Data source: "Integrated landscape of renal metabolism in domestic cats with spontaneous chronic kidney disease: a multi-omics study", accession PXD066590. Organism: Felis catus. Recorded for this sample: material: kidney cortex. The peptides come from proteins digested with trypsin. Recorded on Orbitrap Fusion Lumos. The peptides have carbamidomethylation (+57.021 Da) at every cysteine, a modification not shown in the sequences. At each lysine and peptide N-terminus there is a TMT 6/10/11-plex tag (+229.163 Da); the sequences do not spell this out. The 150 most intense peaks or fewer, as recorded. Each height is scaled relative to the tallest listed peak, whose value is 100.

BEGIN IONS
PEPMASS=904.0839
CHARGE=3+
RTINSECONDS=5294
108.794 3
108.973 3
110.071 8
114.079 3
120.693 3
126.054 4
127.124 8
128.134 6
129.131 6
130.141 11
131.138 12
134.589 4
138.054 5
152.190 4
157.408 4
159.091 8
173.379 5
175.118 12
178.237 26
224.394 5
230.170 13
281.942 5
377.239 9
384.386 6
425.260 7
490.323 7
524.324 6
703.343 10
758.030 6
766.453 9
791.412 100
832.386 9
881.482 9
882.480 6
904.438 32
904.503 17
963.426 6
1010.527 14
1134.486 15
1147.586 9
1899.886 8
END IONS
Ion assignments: {"110.071": "H immonium", "127.124": "tag reporter", "128.134": "tag reporter", "129.131": "tag reporter", "130.141": "tag reporter", "131.138": "tag reporter", "159.091": "W immonium", "175.118": "y1", "230.170": "intact tag", "425.260": "y3", "524.324": "y4", "703.343": "b4", "766.453": "y6", "832.386": "b5", "881.482": "y7", "882.480": "y7 13C", "963.426": "b6", "1010.527": "y8", "1134.486": "b8", "1147.586": "y9"}
Rank 1: TEQDEMGNWNEHEDELVHLR
Chance of being right: 0.99
Backbone bonds with an ion: 11 of 19
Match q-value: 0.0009
Source protein: Dihydropyrimidine dehydrogenase [NADP(+)] (DPYD, A0ABI7YEE6)
Residues: 411-430
Species: Felis catus
Observed mass: 2709.230 Da